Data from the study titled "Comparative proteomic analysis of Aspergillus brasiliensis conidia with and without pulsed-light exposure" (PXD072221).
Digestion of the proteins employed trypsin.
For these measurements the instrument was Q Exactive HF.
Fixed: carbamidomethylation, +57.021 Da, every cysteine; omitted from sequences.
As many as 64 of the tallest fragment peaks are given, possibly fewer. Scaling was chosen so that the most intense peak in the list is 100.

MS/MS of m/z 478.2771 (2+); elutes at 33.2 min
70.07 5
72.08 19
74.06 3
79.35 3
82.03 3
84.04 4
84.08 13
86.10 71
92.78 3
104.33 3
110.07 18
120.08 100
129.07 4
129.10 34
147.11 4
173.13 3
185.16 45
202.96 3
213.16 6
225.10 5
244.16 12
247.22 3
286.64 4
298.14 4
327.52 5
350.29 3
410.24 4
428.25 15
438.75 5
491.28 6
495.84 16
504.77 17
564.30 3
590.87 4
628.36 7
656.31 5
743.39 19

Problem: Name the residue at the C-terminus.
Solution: Lysine, symbol K.

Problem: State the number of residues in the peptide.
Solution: It has 9 residues.

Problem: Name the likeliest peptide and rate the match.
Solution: LVDSLPSPK (prob. 99%)

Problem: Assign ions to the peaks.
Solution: 70.07 (immonium P) | 72.08 (immonium V) | 84.08 (immonium K-NH3) | 86.10 (immonium L/I) | 129.10 (y1-H2O+) | 147.11 (y1+) | 185.16 (a2+) | 213.16 (b2+) | 244.16 (y2+) | 410.24 (y4-H2O+) | 428.25 (y4+) | 628.36 (y6+) | 743.39 (y7+)

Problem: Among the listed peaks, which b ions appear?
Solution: b2.

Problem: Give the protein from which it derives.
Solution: Glutathione S-transferase omega-like 2 (ASPBRDRAFT_59296, A0A1L9U5A7), residues 802 to 810.

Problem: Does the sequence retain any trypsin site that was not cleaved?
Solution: No site was missed.